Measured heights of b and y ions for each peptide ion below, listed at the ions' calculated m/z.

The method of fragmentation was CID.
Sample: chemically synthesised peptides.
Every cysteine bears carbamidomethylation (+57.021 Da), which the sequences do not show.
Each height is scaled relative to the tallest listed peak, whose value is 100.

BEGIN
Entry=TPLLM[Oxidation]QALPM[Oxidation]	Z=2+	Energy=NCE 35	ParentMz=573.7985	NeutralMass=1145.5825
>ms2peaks
166.053,9% y(1)
199.108,9% b(2)
263.106,73% y(2)
312.192,13% b(3)
376.190,8% y(3)
425.276,29% b(4)
447.227,5% y(4)
700.370,3% b(6)
722.321,1% y(6)
771.407,5% b(7)
835.405,3% y(7)
884.491,100% b(8)
948.489,3% y(8)
981.544,20% b(9)
END

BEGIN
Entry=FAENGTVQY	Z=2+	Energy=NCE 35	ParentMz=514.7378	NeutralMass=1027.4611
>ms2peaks
182.081,44% y(1)
219.113,1% b(2)
310.140,16% y(2)
409.208,2% y(3)
462.198,22% b(4)
510.256,1% y(4)
519.220,1% b(5)
567.277,14% y(5)
620.267,1% b(6)
681.320,1% y(6)
719.336,39% b(7)
810.363,1% y(7)
847.394,100% b(8)
881.400,4% y(8)
END

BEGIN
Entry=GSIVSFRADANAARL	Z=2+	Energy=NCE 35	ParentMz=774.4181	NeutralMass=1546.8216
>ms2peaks
258.145,2% b(3)
288.203,1% y(2)
357.213,1% b(4)
359.240,1% y(3)
374.211,1% b(7)^2+
401.214,1% y(8)^2+
430.277,3% y(4)
444.245,1% b(5)
467.243,1% b(9)^2+
479.265,2% y(9)^2+
544.320,3% y(5)
552.799,5% y(10)^2+
591.314,1% b(6)
595.302,4% b(12)^2+
596.315,4% y(11)^2+
615.357,100% y(6)
630.820,1% b(13)^2+
702.391,4% y(13)^2+
708.871,86% b(14)^2+
730.384,11% y(7)
745.907,2% y(14)^2+
747.415,9% b(7)
801.421,9% y(8)
818.452,4% b(8)
933.479,100% b(9)
957.522,1% y(9)
1004.516,5% b(10)
1104.591,1% y(10)
1118.559,5% b(11)
1189.596,9% b(12)
1191.623,2% y(11)
1260.633,6% b(13)
1290.691,1% y(12)
1403.775,1% y(13)
1416.734,1% b(14)
END

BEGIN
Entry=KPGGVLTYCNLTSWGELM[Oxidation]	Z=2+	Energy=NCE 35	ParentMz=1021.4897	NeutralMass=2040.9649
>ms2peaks
283.176,1% b(3)
340.198,2% b(4)
408.180,3% y(3)
439.266,9% b(5)
465.201,35% y(4)
552.350,25% b(6)
602.313,1% b(11)^2+
651.281,54% y(5)
653.398,30% b(7)
696.353,1% b(13)^2+
738.313,56% y(6)
789.393,4% b(14)^2+
816.461,40% b(8)
839.360,36% y(7)
882.425,45% b(16)^2+
938.967,78% b(17)^2+
952.444,11% y(8)
976.492,25% b(9)
1066.487,9% y(9)
1090.535,17% b(10)
1203.619,75% b(11)
1226.518,19% y(10)
1304.667,100% b(12)
1389.581,15% y(11)
1391.699,71% b(13)
1490.629,12% y(12)
1577.778,84% b(14)
1603.713,5% y(13)
1634.800,17% b(15)
1702.781,1% y(14)
1759.803,1% y(15)
1763.842,44% b(16)
1816.824,9% y(16)
1876.926,4% b(17)
1913.877,1% y(17)
END

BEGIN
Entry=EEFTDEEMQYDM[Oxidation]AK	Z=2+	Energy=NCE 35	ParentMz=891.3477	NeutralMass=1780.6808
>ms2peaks
259.092,4% b(2)
365.185,15% y(3)
406.161,5% b(3)
451.691,1% y(7)^2+
480.212,52% y(4)
507.209,3% b(4)
516.212,1% y(8)^2+
622.235,14% b(5)
638.247,2% y(10)^2+
643.276,100% y(5)
688.771,10% y(11)^2+
751.278,12% b(6)
762.305,85% y(12)^2+
771.334,78% y(6)
880.321,15% b(7)
902.375,73% y(7)
1011.361,25% b(8)
1031.417,63% y(8)
1139.420,25% b(9)
1160.460,40% y(9)
1275.487,44% y(10)
1302.483,22% b(10)
1376.534,26% y(11)
1417.510,8% b(11)
1523.603,8% y(12)
1564.545,6% b(12)
1635.583,7% b(13)
END

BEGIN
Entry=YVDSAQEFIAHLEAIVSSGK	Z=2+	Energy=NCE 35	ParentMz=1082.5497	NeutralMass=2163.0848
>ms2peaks
378.166,24% b(3)
378.198,24% y(4)
465.198,2% b(4)
477.267,28% y(5)
536.235,4% b(5)
556.309,1% y(11)^2+
590.351,12% y(6)
631.296,1% b(11)^2+
661.388,23% y(7)
664.294,7% b(6)
686.385,2% y(13)^2+
687.838,1% b(12)^2+
752.359,2% b(13)^2+
787.878,4% b(14)^2+
790.430,25% y(8)
793.336,7% b(7)
814.936,8% y(15)^2+
844.420,4% b(15)^2+
850.454,11% y(16)^2+
893.954,72% b(16)^2+
893.970,72% y(17)^2+
903.515,33% y(9)
937.470,3% b(17)^2+
940.405,9% b(8)
951.484,43% y(18)^2+
1001.018,4% y(19)^2+
1009.497,2% b(19)^2+
1040.573,76% y(10)
1053.489,12% b(9)
1111.611,100% y(11)
1124.526,8% b(10)
1224.695,50% y(12)
1261.585,23% b(11)
1371.763,50% y(13)
1374.669,22% b(12)
1500.806,26% y(14)
1503.711,23% b(13)
1574.749,15% b(14)
1628.864,11% y(15)
1687.833,32% b(15)
1699.901,3% y(16)
1786.901,30% b(16)
1786.933,30% y(17)
1873.933,4% b(17)
1901.960,2% y(18)
1960.965,2% b(18)
END

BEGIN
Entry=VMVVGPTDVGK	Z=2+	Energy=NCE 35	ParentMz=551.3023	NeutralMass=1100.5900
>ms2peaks
204.134,4% y(2)
231.116,33% b(2)
260.142,1% y(5)^2+
303.203,4% y(3)
330.185,39% b(3)
337.179,1% y(7)^2+
386.714,3% y(8)^2+
418.230,1% y(4)
429.253,31% b(4)
436.248,23% y(9)^2+
486.274,21% b(5)
501.768,7% y(10)^2+
519.277,13% y(5)
583.327,1% b(6)
616.330,35% y(6)
673.352,100% y(7)
684.375,1% b(7)
772.420,69% y(8)
799.402,3% b(8)
871.488,68% y(9)
898.470,4% b(9)
955.492,4% b(10)
1002.529,1% y(10)
END

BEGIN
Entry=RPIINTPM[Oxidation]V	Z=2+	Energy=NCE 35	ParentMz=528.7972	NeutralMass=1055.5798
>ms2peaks
254.161,6% b(2)
265.122,5% y(2)
348.214,1% b(6)^2+
362.174,82% y(3)
367.245,15% b(3)
396.740,5% b(7)^2+
463.222,18% y(4)
470.258,94% b(8)^2+
480.329,29% b(4)
577.265,6% y(5)
594.372,21% b(5)
690.349,6% y(6)
695.420,100% b(6)
792.473,1% b(7)
803.433,3% y(7)
900.486,1% y(8)
939.508,8% b(8)
END